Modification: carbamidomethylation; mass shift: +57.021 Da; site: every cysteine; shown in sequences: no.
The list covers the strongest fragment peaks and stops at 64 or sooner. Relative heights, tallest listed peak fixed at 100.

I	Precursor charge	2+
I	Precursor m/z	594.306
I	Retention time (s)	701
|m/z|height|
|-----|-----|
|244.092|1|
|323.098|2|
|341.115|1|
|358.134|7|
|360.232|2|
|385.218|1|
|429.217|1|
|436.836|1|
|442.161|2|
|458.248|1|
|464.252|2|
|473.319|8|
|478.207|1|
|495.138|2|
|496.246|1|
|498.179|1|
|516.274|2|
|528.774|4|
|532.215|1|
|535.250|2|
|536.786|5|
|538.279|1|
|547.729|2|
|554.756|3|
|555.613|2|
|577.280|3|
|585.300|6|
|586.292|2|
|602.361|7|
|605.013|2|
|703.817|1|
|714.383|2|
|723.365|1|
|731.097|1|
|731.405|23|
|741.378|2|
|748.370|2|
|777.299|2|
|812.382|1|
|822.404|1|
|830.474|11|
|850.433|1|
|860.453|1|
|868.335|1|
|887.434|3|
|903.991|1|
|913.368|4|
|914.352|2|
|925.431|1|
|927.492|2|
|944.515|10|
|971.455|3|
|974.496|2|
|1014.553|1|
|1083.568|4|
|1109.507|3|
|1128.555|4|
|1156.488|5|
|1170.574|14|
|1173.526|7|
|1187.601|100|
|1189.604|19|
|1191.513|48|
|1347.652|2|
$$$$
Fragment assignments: 360.232 [y3 +KGR], 473.319 [y4 +L], 602.361 [y5 +E], 731.405 [y6 +E], 830.474 [y7 +V], 944.515 [y8 +N], 536.786 [y9++ +Q], 244.092 [b2 +DQ], 358.134 [b3 +N], 714.383 [y6-NH3], 927.492 [y8-NH3], 464.252 [y8-NH3++], 585.300 [prec-H2O++], 1187.601 [prec]
Suggested sequence: DQNVEELKGR
Confidence: 99%
Alternative assignments: n/a
Calculated monoisotopic mass: 1186.5942 Da
Cleavages seen: 7 of 9
Source protein: Apolipoprotein A-IV (APOA4, P06727)
Protein's organism: Homo sapiens
Neutral mass: 1186.597 Da
Termini: one end was not made by the enzyme
Residues whose order the peaks leave open: K8-R10

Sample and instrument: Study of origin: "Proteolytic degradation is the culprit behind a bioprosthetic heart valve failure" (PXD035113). Source organism: Homo sapiens. The protease here was trypsin. MS instrument: maXis.